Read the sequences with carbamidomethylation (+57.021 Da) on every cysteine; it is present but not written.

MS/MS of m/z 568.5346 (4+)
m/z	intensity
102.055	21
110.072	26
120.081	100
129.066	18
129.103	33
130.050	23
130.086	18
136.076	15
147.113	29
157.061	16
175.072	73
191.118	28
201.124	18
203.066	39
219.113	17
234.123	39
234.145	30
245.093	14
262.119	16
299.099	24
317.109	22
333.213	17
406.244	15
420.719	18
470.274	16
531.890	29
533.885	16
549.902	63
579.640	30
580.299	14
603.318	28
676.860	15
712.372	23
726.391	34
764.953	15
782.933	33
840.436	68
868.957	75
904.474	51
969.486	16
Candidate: DSNFAGDLVRNLEGANQHVSK
Confidence in the match: near certain, 99%
Also possible: none
Formula: C95H151N31O34
Precursor mass error: +2.3 ppm
Intensity explained: 79%
From protein: ATP-dependent RNA helicase DDX42 (DDX42, Q86XP3)
Protein positions: 606-626
Organism: Homo sapiens
Order taken from the database: D1-S2, G6-D7, R10-E13, G14-A15, N16-Q17
Peak labels: 147.113 is y1 +K; 234.145 is y2 +S; 333.213 is y3 +V; 470.274 is y4 +H; 712.372 is y6 +NQ; 840.436 is y8 +GA; 420.719 is y8^2; 676.860 is y12^2; 726.391 is y13^2 +V; 782.933 is y14^2 +L; 868.957 is y16^2 +GD; 579.640 is y16^3; 904.474 is y17^2 +A; 603.318 is y17^3; 203.066 is b2 +DS; 317.109 is b3 +N; 129.103 is y1-H2O; 130.086 is y1-NH3; 299.099 is b3-H2O; 175.072 is a2; 129.066 is AG internal; 191.118 is FA-CO internal; 219.113 is FA internal; 234.123 is NF-CO internal; 262.119 is NF internal; 102.055 is E immonium; 110.072 is H immonium; 120.081 is F immonium

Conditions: The sample under study is from Homo sapiens. Recorded for this sample: material: colorectal tissue, microdissected cells (FFPE); clinical group: adenoma. Cleavage enzyme: trypsin. Fragmentation was carried out by HCD.